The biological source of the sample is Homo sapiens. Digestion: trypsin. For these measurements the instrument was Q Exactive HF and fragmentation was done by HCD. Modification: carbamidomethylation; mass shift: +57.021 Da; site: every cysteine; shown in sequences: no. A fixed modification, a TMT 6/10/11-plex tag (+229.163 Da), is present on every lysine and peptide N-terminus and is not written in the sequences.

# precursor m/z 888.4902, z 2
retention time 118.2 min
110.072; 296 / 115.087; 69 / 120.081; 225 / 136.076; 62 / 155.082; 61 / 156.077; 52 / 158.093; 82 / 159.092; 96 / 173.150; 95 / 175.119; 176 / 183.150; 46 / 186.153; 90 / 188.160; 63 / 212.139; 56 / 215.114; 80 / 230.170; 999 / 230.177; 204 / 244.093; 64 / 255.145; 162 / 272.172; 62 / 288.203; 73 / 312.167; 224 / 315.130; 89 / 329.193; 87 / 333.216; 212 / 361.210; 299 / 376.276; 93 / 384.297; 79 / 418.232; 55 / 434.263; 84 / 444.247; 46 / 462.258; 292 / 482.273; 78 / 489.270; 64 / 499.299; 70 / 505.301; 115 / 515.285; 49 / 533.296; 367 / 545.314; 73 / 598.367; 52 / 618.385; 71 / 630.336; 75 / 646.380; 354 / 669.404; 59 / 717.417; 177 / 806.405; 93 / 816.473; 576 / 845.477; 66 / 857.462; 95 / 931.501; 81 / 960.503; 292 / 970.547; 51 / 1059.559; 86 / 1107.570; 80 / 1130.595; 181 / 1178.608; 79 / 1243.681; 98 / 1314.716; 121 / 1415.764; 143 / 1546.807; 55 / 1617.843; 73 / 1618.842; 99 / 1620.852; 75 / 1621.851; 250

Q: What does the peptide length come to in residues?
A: Residue count: 15.

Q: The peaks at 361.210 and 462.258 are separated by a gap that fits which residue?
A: The step is 101.048; threonine (T) has residue mass 101.048 and matches it.

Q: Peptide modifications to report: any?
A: The answer is no.

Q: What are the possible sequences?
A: MTALAQDFAVGLGPR
Match probability: 0.99
Other candidates: none found

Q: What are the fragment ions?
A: F immonium 120.08, int(GP) 155.08, y1-NH3 158.09, y1 175.12, tag ion 230.17, int(QD) 244.09, y2-NH3 255.15, y2 272.17, y3-NH3 312.17, int(AQD) 315.13, y3 329.19, a1 333.22, b1 361.21, a2 434.26, b2-H2O 444.25, b2 462.26, y5-NH3 482.27, y5 499.30, a3 505.30, b3-H2O 515.29, b3 533.30, y6 598.37, a4 618.39, b4 646.38, y7 669.40, b5 717.42, y8 816.47, b6 845.48, y9 931.50, b7 960.50, y10 1059.56, b8 1107.57, y11 1130.60, b9 1178.61, y12 1243.68, y13 1314.72, y14 1415.76

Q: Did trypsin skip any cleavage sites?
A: The peptide contains none.